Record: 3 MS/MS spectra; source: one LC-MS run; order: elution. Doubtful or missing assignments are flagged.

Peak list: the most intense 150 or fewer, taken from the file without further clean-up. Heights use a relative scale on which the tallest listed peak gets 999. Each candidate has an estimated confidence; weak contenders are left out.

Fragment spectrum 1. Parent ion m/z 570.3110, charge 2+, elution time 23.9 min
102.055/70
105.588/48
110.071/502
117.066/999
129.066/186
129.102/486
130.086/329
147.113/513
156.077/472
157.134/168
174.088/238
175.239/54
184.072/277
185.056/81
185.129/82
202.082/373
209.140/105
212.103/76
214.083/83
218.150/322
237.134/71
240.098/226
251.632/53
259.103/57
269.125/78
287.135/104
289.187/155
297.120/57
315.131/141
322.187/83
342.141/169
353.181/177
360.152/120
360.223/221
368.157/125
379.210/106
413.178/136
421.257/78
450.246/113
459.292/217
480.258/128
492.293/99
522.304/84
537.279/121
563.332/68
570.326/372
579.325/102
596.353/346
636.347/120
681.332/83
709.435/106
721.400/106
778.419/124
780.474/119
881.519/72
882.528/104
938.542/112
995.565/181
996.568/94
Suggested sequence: (cam)-SGGTALHVAAAK
Confidence: strong, 90%
Ions assigned:
110.07  Imm-H
117.07  a1
129.10  y1-18
130.09  y1-17
147.11  y1
157.13  int(AL-28)
174.09  a2
184.07  b2-18
185.13  int(AL)
202.08  b2
209.14  int(HV-28)
218.15  y2
237.13  int(HV)
259.10  b3
287.14  int(GGTA)
289.19  y3
322.19  int(ALH)
342.14  b4-18
360.15  b4
360.22  y4
379.21  int(HVAA)
413.18  b5-18
421.26  int(ALHV)
459.29  y5
579.33  y6-17
596.35  y6
681.33  b7
709.44  y7
780.47  y8
881.52  y9
938.54  y10
995.57  y11
996.57  y11 iso1

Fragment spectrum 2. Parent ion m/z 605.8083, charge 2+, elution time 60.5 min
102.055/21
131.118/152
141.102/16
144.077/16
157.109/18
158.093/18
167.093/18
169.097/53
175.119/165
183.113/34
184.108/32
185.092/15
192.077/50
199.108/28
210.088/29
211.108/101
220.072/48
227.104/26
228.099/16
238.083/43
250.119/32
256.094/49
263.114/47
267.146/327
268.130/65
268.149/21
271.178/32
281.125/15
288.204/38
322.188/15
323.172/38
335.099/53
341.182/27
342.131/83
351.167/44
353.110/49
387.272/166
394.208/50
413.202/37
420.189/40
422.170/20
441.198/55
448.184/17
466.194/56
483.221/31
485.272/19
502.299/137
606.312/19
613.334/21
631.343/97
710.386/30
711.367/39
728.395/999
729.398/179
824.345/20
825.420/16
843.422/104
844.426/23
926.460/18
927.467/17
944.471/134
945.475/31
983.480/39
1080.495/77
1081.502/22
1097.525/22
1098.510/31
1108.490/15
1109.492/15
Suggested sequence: LNGT(-h2o)DPEDVIR
Confidence: very weak, 30%
Ions assigned:
102.06  Imm-E
157.11  y1-18
158.09  y1-17
175.12  y1
199.11  int(PE-28)
211.11  b2-17
227.10  int(PE)
238.08  int(GT(-h2o)D-18)
256.09  int(GT(-h2o)D)
267.15  b3-18
268.13  b3-17
268.15  b3-18 iso1
271.18  y2-17
288.20  y2
342.13  int(DPE)
351.17  b4-17
387.27  y3
441.20  int(PEDV)
466.19  b5-17
483.22  b5
485.27  y4-17
502.30  y4
613.33  y5-18
631.34  y5
710.39  y6-18
711.37  y6-17
728.40  y6
729.40  y6 iso1
824.35  b8
825.42  y7-18
843.42  y7
844.43  y7 iso1
926.46  y8
927.47  y8 iso1
983.48  y9
1080.50  y10-17
1081.50  y10-17 iso1
1097.53  y10

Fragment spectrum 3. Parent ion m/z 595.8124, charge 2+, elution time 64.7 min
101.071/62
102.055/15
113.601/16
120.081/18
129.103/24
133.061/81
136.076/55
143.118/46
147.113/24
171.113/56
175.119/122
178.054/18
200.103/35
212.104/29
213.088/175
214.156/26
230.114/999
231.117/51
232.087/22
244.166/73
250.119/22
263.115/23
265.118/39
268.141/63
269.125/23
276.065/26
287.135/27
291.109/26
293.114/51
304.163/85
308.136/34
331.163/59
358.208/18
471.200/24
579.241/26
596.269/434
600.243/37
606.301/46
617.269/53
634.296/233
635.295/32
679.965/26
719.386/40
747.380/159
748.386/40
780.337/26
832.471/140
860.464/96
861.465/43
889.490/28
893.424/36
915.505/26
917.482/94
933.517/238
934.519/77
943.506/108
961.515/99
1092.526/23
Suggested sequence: QTTITSH(cam)FAK
Confidence: very weak, 35%
Ions assigned:
101.07  a1
120.08  Imm-F
129.10  y1-18
147.11  y1
212.10  b2-18
213.09  b2-17
230.11  b2
231.12  b2 iso1
331.16  b3
747.38  y6
748.39  y6 iso1
860.46  y7
861.47  y7 iso1
943.51  y8-18
961.52  y8

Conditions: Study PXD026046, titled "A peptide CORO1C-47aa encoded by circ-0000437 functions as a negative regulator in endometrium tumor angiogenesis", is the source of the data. Sampled organism(s): Homo sapiens. Proteins bound to the tagged peptide were pulled down from two endometrial cancer cell lines with anti-HA antibody and compared with IgG control pull-downs to find interaction partners. Anti-HA or IgG immunoprecipitates digested to peptides; Easy-nLC 1000 C18 nanoLC, 195 min acetonitrile gradient; LTQ Orbitrap Elite positive mode, data-dependent top-10 HCD MS/MS. Conditions of this sample: strain: Ishikawa; material: cells; treatment: anti-HA immunoprecipitation. The proteins underwent trypsin digestion. The measurements used LTQ Orbitrap Elite as the mass spectrometer and HCD for fragmentation.